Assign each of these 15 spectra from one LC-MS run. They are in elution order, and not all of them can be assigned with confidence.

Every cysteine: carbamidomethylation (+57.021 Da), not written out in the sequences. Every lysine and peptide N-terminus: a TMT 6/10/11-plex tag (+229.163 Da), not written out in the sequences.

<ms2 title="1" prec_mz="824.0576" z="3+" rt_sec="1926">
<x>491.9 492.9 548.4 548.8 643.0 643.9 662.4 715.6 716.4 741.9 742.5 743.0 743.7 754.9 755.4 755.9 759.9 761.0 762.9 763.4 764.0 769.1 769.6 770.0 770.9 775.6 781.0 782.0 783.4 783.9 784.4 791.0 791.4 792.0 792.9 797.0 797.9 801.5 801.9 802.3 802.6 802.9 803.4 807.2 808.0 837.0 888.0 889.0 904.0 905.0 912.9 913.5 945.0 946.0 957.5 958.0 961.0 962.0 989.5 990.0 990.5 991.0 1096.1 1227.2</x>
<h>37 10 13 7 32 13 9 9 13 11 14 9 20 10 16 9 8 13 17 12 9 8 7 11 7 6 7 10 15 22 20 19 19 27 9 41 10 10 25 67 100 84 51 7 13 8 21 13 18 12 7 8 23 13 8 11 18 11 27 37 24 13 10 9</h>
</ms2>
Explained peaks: -
Call: none found

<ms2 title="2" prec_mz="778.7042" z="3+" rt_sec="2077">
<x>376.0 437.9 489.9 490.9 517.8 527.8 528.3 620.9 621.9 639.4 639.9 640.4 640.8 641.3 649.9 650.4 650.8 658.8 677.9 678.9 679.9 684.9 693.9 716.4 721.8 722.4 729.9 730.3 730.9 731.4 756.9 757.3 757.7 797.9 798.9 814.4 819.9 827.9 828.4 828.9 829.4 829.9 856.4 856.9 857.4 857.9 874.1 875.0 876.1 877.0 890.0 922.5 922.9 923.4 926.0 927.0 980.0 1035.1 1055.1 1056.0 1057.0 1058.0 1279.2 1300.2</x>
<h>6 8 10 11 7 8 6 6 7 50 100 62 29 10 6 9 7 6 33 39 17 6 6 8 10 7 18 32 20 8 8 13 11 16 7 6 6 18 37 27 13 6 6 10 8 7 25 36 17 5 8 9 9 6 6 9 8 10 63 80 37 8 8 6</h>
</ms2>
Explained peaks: 376.0 [y1]; 437.9 [y6^2+]; 490.9 [y2]; 621.9 [y3]; 639.9 [y9^2+]; 650.4 [b9^2+]; 678.9 [y4]; 679.9 [y4 isotope]; 730.3 [b10^2+]; 797.9 [b5]; 798.9 [b5 isotope]; 828.4 [b12^2+]; 856.9 [b13^2+]; 875.0 [y6]; 876.1 [y6 isotope]; 922.5 [b14^2+]; 926.0 [b6]; 1035.1 [y7]; 1055.1 [b7]; 1279.2 [y9]
Call: HSQTDQEPM[Oxidation]CPVGMN[Deamidated]K (uncertain); alternatively HSQTDQEP[Oxidation]MCPVGMN[Deamidated]K (outside chance); alternatively HSQTDQ[Deamidated]EPM[Oxidation]CPVGMNK (outside chance)

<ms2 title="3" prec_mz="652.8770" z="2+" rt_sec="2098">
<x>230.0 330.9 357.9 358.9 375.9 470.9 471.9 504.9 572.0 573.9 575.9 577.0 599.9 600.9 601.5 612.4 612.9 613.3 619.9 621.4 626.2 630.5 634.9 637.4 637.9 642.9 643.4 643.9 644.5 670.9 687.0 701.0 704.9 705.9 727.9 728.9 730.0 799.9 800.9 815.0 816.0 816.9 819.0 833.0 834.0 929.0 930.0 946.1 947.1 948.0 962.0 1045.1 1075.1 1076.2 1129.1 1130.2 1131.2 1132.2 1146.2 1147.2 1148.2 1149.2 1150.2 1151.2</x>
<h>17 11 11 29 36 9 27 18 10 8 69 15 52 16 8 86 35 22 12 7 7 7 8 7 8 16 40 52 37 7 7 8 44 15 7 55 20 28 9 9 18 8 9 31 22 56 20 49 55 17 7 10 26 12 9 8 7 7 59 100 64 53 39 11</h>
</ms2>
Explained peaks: 330.9 [a1]; 357.9 [y1-18]; 358.9 [b1]; 375.9 [y1]; 471.9 [b2]; 504.9 [y2]; 572.0 [a3]; 575.9 [y3]; 577.0 [y3 isotope]; 599.9 [b3]; 600.9 [b3 isotope]; 643.4 [p-18^2+]; 687.0 [y4-18]; 701.0 [a4]; 704.9 [y4]; 705.9 [y4 isotope]; 728.9 [b4]; 730.0 [b4 isotope]; 799.9 [b5]; 800.9 [b5 isotope]; 815.0 [y5-18]; 816.0 [y5-17]; 816.9 [y5-17 isotope]; 833.0 [y5]; 929.0 [b6]; 930.0 [b6 isotope]; 946.1 [y6]
Call: Q[Deamidated]LQEAEK (favoured); alternatively ELQEAEK (outside chance)

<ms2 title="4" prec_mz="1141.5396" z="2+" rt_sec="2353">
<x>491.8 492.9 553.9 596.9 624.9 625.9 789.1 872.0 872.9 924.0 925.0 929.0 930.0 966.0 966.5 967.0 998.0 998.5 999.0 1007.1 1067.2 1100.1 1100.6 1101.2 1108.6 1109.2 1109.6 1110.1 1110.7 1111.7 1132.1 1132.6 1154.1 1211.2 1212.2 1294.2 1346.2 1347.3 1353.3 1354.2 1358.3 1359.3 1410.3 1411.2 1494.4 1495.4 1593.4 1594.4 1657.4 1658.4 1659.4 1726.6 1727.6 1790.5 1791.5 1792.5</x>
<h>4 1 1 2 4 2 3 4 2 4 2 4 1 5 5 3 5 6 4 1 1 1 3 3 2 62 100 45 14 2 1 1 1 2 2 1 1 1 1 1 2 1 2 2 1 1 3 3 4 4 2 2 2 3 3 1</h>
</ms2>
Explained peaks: 491.8 [y4]; 492.9 [y4 isotope]; 624.9 [b5]; 625.9 [b5 isotope]; 872.0 [y8]; 872.9 [y8 isotope]; 924.0 [b8]; 925.0 [b8 isotope]; 929.0 [y9]; 930.0 [y9 isotope]; 998.0 [y20^2+]; 1211.2 [y12]; 1212.2 [y12 isotope]; 1353.3 [b12]; 1354.2 [b12 isotope]; 1410.3 [b13]; 1411.2 [b13 isotope]; 1657.4 [y16]; 1658.4 [y16 isotope]; 1790.5 [b17]; 1791.5 [b17 isotope]
Call: GPP[Oxidation]GAP[Oxidation]GEM[Oxidation]GPQGPPGEP[Oxidation]GFR (outside chance)

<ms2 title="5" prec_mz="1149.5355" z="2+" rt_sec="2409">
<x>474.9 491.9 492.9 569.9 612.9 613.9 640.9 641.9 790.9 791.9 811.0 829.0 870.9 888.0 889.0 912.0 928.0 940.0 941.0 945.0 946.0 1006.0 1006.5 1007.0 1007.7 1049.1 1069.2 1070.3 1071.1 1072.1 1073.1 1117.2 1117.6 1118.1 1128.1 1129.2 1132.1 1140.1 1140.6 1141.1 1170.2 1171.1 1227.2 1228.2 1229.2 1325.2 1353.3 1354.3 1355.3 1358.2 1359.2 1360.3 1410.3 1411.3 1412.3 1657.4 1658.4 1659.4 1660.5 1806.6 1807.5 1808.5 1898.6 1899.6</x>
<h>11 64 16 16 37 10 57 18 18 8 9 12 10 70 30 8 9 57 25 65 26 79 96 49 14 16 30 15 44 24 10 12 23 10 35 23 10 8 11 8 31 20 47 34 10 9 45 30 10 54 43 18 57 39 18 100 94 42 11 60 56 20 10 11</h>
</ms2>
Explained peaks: 474.9 [y4-17]; 491.9 [y4]; 492.9 [y4 isotope]; 569.9 [b4]; 640.9 [b5]; 641.9 [b5 isotope]; 790.9 [y7]; 791.9 [y7 isotope]; 811.0 [b7]; 829.0 [y16^2+]; 870.9 [y8-17]; 888.0 [y8]; 889.0 [y8 isotope]; 912.0 [a8]; 928.0 [y9-17]; 940.0 [b8]; 941.0 [b8 isotope]; 945.0 [y9]; 946.0 [y9 isotope]; 1006.5 [y20^2+]; 1071.1 [b9]; 1072.1 [b9 isotope]; 1073.1 [y10]; 1128.1 [b10]; 1129.2 [b10 isotope]; 1140.1 [p-18^2+]; 1141.1 [p-17^2+]; 1170.2 [y11]; 1171.1 [y11 isotope]; 1227.2 [y12]; 1228.2 [y12 isotope]; 1353.3 [b12]; 1354.3 [b12 isotope]; 1358.2 [y13]; 1359.2 [y13 isotope]; 1410.3 [b13]; 1411.3 [b13 isotope]; 1657.4 [y16]; 1658.4 [y16 isotope]; 1806.6 [b17]; 1807.5 [b17 isotope]; 1898.6 [y19]; 1899.6 [y19 isotope]
Call: GP[Oxidation]P[Oxidation]GAP[Oxidation]GEMGPQGPP[Oxidation]GEP[Oxidation]GFR (favoured)

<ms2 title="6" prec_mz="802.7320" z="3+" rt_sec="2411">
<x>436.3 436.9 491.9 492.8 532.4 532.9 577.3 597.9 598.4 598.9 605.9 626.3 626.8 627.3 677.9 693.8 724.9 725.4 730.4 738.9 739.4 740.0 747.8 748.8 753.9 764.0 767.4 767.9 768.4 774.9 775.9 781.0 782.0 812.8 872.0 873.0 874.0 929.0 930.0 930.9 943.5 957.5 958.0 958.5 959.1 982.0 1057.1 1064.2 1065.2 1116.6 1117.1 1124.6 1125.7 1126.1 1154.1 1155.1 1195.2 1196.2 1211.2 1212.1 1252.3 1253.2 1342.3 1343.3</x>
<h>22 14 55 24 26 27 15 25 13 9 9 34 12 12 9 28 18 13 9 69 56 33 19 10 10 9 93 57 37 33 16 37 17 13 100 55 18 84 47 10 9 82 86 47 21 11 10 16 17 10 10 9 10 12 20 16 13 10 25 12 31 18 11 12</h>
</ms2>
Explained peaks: 436.3 [y8^2+]; 491.9 [y4]; 492.8 [y4 isotope]; 532.4 [b9^2+]; 577.3 [y11^2+]; 605.9 [y12^2+]; 626.3 [b11^2+]; 677.9 [y6]; 738.9 [b13^2+]; 767.4 [b14^2+]; 774.9 [y7]; 775.9 [y7 isotope]; 781.0 [b6]; 782.0 [b6 isotope]; 872.0 [y8]; 873.0 [y8 isotope]; 929.0 [y9]; 930.0 [y9 isotope]; 958.0 [b18^2+]; 982.0 [y20^2+]; 1057.1 [y10]; 1064.2 [b9]; 1116.6 [b21^2+]; 1154.1 [y11]; 1155.1 [y11 isotope]; 1195.2 [b10]; 1196.2 [b10 isotope]; 1211.2 [y12]; 1212.1 [y12 isotope]; 1252.3 [b11]; 1253.2 [b11 isotope]; 1342.3 [y13]
Call: RGPP[Oxidation]GAPGEMGPQGPPGEP[Oxidation]GFR (uncertain); alternatively RGPPGAP[Oxidation]GEMGPQGPPGEP[Oxidation]GFR (outside chance)

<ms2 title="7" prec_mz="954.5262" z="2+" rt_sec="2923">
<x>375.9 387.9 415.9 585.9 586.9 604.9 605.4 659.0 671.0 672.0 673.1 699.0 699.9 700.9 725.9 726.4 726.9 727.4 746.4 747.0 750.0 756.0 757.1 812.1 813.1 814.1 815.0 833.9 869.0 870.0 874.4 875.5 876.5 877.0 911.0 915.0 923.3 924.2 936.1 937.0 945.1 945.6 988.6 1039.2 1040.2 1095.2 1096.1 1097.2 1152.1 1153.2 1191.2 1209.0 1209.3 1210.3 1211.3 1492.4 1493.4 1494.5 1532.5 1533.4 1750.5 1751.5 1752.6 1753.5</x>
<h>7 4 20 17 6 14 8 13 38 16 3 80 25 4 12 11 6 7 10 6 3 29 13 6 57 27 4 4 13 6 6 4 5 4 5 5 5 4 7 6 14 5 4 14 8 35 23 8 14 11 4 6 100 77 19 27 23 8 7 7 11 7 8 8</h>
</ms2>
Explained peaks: 375.9 [y1]; 387.9 [a2]; 415.9 [b2]; 585.9 [b4]; 586.9 [b4 isotope]; 604.9 [y10^2+]; 659.0 [y4]; 671.0 [a5]; 699.0 [b5]; 699.9 [b5 isotope]; 746.4 [y13^2+]; 756.0 [y5]; 757.1 [y5 isotope]; 812.1 [b6]; 813.1 [y6]; 814.1 [y6 isotope]; 869.0 [b7]; 870.0 [b7 isotope]; 945.1 [p-18^2+]; 1039.2 [y8]; 1040.2 [y8 isotope]; 1095.2 [b9]; 1096.1 [b9 isotope]; 1152.1 [b10]; 1153.2 [b10 isotope]; 1191.2 [y10-18]; 1209.3 [y10]; 1210.3 [y10 isotope]; 1492.4 [y13]; 1493.4 [y13 isotope]; 1532.5 [b14]; 1533.4 [b14 isotope]
Call: GEP[Oxidation]GLP[Oxidation]GPEGPP[Oxidation]GLK (favoured)

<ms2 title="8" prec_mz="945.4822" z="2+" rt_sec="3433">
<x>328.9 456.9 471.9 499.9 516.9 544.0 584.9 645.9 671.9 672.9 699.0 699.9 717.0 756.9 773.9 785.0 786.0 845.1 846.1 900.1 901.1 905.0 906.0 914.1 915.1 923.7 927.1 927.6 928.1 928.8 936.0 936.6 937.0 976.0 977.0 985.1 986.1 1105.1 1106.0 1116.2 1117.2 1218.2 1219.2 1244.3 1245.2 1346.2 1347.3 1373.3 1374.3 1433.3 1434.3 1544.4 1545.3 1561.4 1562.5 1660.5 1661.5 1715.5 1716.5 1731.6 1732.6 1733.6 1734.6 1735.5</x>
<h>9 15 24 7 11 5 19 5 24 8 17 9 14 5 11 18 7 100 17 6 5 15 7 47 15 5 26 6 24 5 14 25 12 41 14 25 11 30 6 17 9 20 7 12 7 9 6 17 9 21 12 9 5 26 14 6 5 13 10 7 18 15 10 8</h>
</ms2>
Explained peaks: 328.9 [b1]; 456.9 [b2]; 499.9 [y4-17]; 516.9 [y4]; 544.0 [b3]; 645.9 [y5]; 671.9 [b4]; 672.9 [b4 isotope]; 717.0 [y12^2+]; 756.9 [y6-17]; 773.9 [y6]; 785.0 [b5]; 786.0 [b5 isotope]; 905.0 [y7]; 906.0 [y7 isotope]; 914.1 [b6]; 915.1 [b6 isotope]; 936.0 [p-18^2+]; 976.0 [y8]; 977.0 [y8 isotope]; 985.1 [b7]; 986.1 [b7 isotope]; 1105.1 [y9]; 1106.0 [y9 isotope]; 1116.2 [b8]; 1117.2 [b8 isotope]; 1218.2 [y10]; 1219.2 [y10 isotope]; 1244.3 [b9]; 1245.2 [b9 isotope]; 1346.2 [y11]; 1347.3 [y11 isotope]; 1373.3 [b10]; 1374.3 [b10 isotope]; 1433.3 [y12]; 1434.3 [y12 isotope]; 1544.4 [y13-17]; 1545.3 [y13-17 isotope]; 1561.4 [y13]; 1562.5 [y13 isotope]; 1715.5 [b13]; 1716.5 [b13 isotope]
Call: VQSQLQ[Deamidated]AMQENVER (secure)
Monoisotopic mass: 1888.9516 Da | Bond coverage: 11 of 13

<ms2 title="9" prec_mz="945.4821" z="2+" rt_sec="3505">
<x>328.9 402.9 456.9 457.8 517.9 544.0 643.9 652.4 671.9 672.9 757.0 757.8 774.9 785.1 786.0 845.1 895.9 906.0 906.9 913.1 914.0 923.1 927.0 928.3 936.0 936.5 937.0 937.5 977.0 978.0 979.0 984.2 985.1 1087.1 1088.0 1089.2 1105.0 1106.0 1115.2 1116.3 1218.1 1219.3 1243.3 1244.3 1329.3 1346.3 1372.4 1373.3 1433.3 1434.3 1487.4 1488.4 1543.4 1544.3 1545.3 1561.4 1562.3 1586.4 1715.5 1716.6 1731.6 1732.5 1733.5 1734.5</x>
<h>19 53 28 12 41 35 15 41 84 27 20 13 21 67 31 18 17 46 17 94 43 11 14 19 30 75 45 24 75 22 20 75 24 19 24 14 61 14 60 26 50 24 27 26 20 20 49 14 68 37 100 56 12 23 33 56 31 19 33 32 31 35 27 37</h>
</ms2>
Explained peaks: 328.9 [b1]; 402.9 [y3]; 456.9 [b2]; 457.8 [b2 isotope]; 517.9 [y4]; 544.0 [b3]; 671.9 [b4]; 672.9 [b4 isotope]; 757.0 [y6-18]; 757.8 [y6-18 isotope]; 774.9 [y6]; 785.1 [b5]; 786.0 [b5 isotope]; 906.0 [y7]; 906.9 [y7 isotope]; 913.1 [b6]; 914.0 [b6 isotope]; 936.5 [p-18^2+]; 977.0 [y8]; 978.0 [y8 isotope]; 984.2 [b7]; 985.1 [b7 isotope]; 1087.1 [y9-18]; 1105.0 [y9]; 1106.0 [y9 isotope]; 1115.2 [b8]; 1116.3 [b8 isotope]; 1218.1 [y10]; 1219.3 [y10 isotope]; 1243.3 [b9]; 1244.3 [b9 isotope]; 1329.3 [y11-17]; 1346.3 [y11]; 1372.4 [b10]; 1373.3 [b10 isotope]; 1433.3 [y12]; 1434.3 [y12 isotope]; 1487.4 [b11]; 1488.4 [b11 isotope]; 1543.4 [y13-18]; 1544.3 [y13-17]; 1561.4 [y13]; 1562.3 [y13 isotope]; 1586.4 [b12]; 1715.5 [b13]; 1716.6 [b13 isotope]
Call: VQSQLQAMQEN[Deamidated]VER (probable)
Monoisotopic mass: 1888.9516 Da | Bond coverage: 13 of 13

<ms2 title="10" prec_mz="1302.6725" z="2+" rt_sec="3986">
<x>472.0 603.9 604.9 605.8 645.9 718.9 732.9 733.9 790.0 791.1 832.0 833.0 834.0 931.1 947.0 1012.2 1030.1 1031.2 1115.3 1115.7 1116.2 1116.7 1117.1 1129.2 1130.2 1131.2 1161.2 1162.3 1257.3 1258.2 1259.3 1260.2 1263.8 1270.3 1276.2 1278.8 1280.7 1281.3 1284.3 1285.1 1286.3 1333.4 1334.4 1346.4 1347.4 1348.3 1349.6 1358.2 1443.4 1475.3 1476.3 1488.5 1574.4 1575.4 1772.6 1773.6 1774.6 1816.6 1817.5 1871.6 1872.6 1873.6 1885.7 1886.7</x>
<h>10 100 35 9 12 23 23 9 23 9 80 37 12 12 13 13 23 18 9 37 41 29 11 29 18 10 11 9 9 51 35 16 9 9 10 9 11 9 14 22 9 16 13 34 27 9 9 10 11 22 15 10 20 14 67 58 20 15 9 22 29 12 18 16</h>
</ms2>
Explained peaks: 472.0 [b2]; 603.9 [y5]; 604.9 [y5 isotope]; 645.9 [b4]; 718.9 [y6]; 732.9 [b5]; 733.9 [b5 isotope]; 832.0 [y7]; 833.0 [y7 isotope]; 931.1 [b7]; 1012.2 [b8-18]; 1030.1 [b8]; 1031.2 [b8 isotope]; 1129.2 [b9]; 1130.2 [b9 isotope]; 1161.2 [y10]; 1162.3 [y10 isotope]; 1258.2 [b10]; 1259.3 [b10 isotope]; 1346.4 [y12]; 1347.4 [y12 isotope]; 1443.4 [b12]; 1475.3 [y13]; 1476.3 [y13 isotope]; 1574.4 [y14]; 1575.4 [y14 isotope]; 1772.6 [b15]; 1773.6 [b15 isotope]; 1871.6 [y17]; 1872.6 [y17 isotope]; 1885.7 [b16]; 1886.7 [b16 isotope]
Call: IESSSPTVVEGQTLDLN[Deamidated]CVVAR (probable)
Monoisotopic mass: 2603.3315 Da | Bond coverage: 11 of 21

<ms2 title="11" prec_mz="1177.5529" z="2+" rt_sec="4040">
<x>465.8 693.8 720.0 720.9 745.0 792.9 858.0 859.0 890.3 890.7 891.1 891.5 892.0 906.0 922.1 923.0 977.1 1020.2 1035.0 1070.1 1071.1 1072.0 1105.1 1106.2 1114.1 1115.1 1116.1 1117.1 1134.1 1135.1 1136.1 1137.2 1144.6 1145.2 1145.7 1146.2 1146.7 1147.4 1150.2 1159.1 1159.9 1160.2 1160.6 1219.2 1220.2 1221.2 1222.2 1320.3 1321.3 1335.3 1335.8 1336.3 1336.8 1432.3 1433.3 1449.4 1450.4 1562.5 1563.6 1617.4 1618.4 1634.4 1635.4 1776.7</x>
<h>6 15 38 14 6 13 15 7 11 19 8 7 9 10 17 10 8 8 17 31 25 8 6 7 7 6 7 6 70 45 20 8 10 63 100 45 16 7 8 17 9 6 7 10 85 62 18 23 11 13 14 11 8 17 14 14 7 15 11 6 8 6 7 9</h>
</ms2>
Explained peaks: -
Call: no peptide assigned

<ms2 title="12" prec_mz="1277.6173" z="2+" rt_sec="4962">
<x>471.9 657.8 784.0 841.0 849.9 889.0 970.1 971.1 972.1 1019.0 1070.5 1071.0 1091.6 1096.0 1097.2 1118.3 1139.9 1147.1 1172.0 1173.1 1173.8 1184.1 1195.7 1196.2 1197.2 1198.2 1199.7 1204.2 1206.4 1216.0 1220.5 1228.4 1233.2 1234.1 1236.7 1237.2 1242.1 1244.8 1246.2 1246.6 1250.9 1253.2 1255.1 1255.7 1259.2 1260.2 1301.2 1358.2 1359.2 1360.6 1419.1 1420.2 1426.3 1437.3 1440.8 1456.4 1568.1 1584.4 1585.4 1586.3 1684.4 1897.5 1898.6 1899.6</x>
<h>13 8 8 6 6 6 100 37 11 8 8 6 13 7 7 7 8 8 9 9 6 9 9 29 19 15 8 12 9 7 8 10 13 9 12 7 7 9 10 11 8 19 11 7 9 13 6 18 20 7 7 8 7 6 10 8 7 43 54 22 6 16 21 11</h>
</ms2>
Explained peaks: 471.9 [y5]; 784.0 [b6]; 841.0 [b7]; 970.1 [b8]; 971.1 [b8 isotope]; 1196.2 [b10]; 1197.2 [b10 isotope]; 1204.2 [y11]; 1253.2 [b11]; 1301.2 [y12]; 1358.2 [y13]; 1584.4 [y15]; 1897.5 [b16]; 1898.6 [b16 isotope]
Call: VAALAEGEPEGPWM[Oxidation]DVGQGPGLE (outside chance); alternatively VAALAEGEPEGP[Oxidation]WMDVGQGPGLE (outside chance)

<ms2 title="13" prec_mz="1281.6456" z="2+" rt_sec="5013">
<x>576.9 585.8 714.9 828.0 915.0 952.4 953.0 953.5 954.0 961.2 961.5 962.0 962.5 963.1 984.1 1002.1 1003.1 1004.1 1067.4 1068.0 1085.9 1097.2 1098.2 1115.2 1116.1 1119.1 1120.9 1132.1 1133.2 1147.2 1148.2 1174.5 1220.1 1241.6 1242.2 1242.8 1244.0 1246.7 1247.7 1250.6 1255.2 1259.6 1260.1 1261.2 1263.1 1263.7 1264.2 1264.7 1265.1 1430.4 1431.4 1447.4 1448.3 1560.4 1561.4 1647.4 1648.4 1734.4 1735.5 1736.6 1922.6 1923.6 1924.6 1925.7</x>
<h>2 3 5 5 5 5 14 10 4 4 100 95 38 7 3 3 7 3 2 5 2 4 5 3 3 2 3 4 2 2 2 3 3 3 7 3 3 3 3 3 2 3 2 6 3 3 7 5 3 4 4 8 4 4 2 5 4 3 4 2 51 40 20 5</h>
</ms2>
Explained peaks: 576.9 [y5]; 714.9 [b4]; 828.0 [b5]; 915.0 [b6]; 984.1 [b7-18]; 1002.1 [b7]; 1003.1 [y9]; 1004.1 [y9 isotope]; 1097.2 [b8-18]; 1098.2 [b8-17]; 1132.1 [y10]; 1133.2 [y10 isotope]; 1261.2 [y11]; 1430.4 [b10]; 1447.4 [y12]; 1448.3 [y12 isotope]; 1560.4 [y13]; 1561.4 [y13 isotope]; 1647.4 [y14]; 1648.4 [y14 isotope]; 1734.4 [y15]
Call: VQ[Deamidated]EQLSSLWEENQALATQ[Deamidated]TR (outside chance); alternatively VQEQ[Deamidated]LSSLWEENQALATQ[Deamidated]TR (outside chance); alternatively VQ[Deamidated]EQLSSLWEENQ[Deamidated]ALATQTR (outside chance); alternatively VQEQ[Deamidated]LSSLWEENQ[Deamidated]ALATQTR (outside chance)

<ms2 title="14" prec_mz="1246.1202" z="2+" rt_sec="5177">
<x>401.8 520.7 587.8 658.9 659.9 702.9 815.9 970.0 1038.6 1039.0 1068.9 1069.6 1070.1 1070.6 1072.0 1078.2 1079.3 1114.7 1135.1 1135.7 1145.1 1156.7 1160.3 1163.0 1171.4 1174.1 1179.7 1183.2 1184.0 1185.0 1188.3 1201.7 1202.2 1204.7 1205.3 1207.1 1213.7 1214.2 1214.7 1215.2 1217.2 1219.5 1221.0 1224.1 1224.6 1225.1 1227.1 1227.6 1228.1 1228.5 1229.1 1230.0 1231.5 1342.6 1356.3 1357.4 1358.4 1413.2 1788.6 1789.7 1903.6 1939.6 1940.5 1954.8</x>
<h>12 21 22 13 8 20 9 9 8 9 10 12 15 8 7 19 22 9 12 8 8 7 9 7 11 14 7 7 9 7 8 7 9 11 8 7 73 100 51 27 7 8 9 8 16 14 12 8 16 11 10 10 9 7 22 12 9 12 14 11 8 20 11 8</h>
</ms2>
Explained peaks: -
Call: unassigned

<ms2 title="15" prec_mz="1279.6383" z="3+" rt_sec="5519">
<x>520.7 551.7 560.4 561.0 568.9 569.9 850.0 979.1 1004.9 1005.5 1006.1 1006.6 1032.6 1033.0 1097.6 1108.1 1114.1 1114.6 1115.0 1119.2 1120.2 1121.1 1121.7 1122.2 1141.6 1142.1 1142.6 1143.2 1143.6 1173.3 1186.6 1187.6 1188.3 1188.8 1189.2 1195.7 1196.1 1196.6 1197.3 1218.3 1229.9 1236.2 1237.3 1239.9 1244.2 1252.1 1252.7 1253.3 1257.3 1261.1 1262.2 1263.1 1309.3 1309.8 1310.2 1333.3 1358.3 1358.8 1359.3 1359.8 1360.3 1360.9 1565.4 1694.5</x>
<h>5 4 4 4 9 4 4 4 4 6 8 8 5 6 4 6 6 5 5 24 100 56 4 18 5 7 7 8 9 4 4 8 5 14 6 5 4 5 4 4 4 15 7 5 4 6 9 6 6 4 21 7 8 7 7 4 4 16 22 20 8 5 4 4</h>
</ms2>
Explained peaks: 1005.5 [y9-18]; 1033.0 [b17^2+]; 1114.6 [b18^2+]; 1120.2 [y10]; 1121.1 [y10 isotope]; 1196.1 [b19^2+]; 1252.7 [b20^2+]; 1359.3 [b23^2+]
Call: ATVYSVEQDN[Deamidated]DLELADAYYLGGVPPDQ[Deamidated]LPPSLR (outside chance); alternatively ATVYSVEQ[Deamidated]DNDLELADAYYLGGVPPDQ[Deamidated]LPPSLR (outside chance); alternatively ATVYSVEQDN[Deamidated]DLELADAYYLGGVPPDQLPPSLR isolated at M+1 (outside chance)

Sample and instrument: The sample material stems from Homo sapiens. Recorded for this sample: material: lens capsule; fraction: 17% acetonitrile elution step. Digestion was done with trypsin. Tandem mass spectra were obtained on Orbitrap Fusion by means of CID fragmentation. Fragment tolerance: 0.5 m/z.